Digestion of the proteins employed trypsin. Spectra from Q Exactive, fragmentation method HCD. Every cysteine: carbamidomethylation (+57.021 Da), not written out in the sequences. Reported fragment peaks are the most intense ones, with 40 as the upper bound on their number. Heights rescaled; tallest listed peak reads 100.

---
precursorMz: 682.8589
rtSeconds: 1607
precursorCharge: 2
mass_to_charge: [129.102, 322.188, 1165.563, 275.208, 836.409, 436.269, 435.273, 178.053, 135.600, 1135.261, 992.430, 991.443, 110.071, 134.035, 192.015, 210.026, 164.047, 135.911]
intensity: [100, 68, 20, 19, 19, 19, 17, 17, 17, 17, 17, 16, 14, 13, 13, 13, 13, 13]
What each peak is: 129.102 is y1-H2O, 1165.563 is y10, 275.208 is y2, 836.409 is y7, 991.443 is b9
Proposed peptides:
1) KATEVSMEDVKK, 90%
Modifications: none
Calculated monoisotopic mass: 1363.7017 Da
Precursor mass error: +1.1 ppm
Intensity explained: 41%
Backbone bonds with an ion: 4 of 11
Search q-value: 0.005
Order not fixed by the main ion series: K1-A2, T3-V5, S6-D9